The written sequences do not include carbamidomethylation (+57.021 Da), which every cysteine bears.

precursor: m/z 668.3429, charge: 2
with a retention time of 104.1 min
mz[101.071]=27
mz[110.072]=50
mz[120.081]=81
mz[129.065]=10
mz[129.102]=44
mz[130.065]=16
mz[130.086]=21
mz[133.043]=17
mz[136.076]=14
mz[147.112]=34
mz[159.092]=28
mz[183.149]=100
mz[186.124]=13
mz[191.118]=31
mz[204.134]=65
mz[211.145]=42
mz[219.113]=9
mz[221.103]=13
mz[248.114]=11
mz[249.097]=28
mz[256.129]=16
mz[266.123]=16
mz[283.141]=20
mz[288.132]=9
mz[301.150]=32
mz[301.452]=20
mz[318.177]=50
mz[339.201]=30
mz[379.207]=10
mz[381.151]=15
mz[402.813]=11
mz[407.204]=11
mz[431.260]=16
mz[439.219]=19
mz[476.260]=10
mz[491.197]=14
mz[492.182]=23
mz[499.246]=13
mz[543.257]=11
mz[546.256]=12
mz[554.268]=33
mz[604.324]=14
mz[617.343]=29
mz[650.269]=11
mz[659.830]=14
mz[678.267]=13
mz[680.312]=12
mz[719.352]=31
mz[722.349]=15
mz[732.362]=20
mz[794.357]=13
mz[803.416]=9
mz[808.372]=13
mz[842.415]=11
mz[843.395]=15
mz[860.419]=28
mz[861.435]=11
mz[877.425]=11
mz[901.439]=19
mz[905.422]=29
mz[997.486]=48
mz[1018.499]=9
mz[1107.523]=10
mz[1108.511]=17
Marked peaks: 147.112: y1+ +K; 204.134: y2+ +G; 318.177: y3+ +N; 431.260: y4+ +L; 617.343: y5+ +W; 732.362: y6+ +D; 860.419: y7+ +Q; 997.486: y8+ +H; 499.246: y8++; 211.145: b2+ +PI; 339.201: b3+ +Q; 476.260: b4+ +H; 604.324: b5+ +Q; 719.352: b6+ +D; 905.422: b7+ +W; 1018.499: b8+ +L; 129.102: y1-H2O+; 130.086: y1-NH3+; 186.124: y2-H2O+; 301.150: y3-NH3+; 842.415: y7-H2O+; 843.395: y7-NH3+; 1107.523: y9-H2O+; 1108.511: y9-NH3+; 554.268: y9-H2O++; 183.149: a2+; 877.425: a7+; 659.830: parent-NH3++; 266.123: internal-QH; 379.207: internal-IQH; 381.151: internal-HQD; 543.257: internal-QDWL; 101.071: immonium Q; 110.072: immonium H; 159.092: immonium W
Candidate peptides:
1. PIQHQDWLNGK (confidence 0.99)
Theoretical neutral mass: 1334.6731 Da; Mass error: -1.4 ppm; Bond coverage: 9 of 10; Termini: one end was not made by the enzyme

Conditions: Source organism: Sus scrofa domesticus. Protease used: trypsin. Instrument and fragmentation method: Q Exactive HF, HCD.